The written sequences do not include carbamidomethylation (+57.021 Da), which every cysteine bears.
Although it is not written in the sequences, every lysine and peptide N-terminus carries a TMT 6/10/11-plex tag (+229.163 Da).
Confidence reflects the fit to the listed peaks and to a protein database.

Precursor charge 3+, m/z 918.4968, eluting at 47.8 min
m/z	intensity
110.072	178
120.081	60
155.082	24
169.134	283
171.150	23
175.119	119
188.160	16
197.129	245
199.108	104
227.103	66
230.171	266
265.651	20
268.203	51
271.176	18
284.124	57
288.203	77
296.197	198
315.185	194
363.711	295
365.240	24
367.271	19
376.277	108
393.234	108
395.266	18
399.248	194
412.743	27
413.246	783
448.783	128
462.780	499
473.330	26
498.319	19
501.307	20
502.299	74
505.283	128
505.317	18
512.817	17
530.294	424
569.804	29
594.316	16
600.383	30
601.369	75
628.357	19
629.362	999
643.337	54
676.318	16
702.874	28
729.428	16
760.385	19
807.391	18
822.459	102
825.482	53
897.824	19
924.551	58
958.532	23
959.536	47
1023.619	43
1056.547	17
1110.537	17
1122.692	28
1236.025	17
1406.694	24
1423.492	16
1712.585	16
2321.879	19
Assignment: YHVPVVVVPEGSTSDTQEQAILR
Chance of being right: 99%
Modifications: only the fixed ones; Calculated mass: 2752.4598 Da; Error: +3.2 ppm; Share of listed intensity explained: 80%; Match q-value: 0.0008; Protein match: Dolichyl-diphosphooligosaccharide--protein glycosyltransferase subunit 2 (Rpn2, Q9DBG6); Residues: 267-289; Neutral mass: 2752.469 Da
Peaks accounted for:
110.07: immonium H
169.13: int(VP-CO)
175.12: y1
197.13: int(VP)
199.11: int(PE-CO)
227.10: int(PE)
230.17: cleaved tag
265.65: b2++
271.18: y2-NH3
284.12: int(PEG)
288.20: y2
296.20: int(VPV)
315.19: b3++
363.71: b4++
365.24: a1
393.23: b1
395.27: int(VPVV)
413.25: b5++
462.78: b6++
502.30: a2
530.29: b2
600.38: y5
601.37: a3
629.36: b3
729.43: y6
807.39: y15-H2O++
825.48: b5
924.55: b6
958.53: y8
1023.62: b7
1122.69: b8

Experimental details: organism=Mus musculus. Experimental condition: strain: C57BL/6 background; material: tibialis anterior muscle; health: mixed: healthy and Duchenne muscular dystrophy models; time: 80 weeks of age; multiplexed genotypes: wild type, mdx, mdx52 (3 mice each); fraction: IEF fraction 66. Peptides were produced with trypsin as the protease. Instrument used: Q Exactive. Fragmentation used: HCD.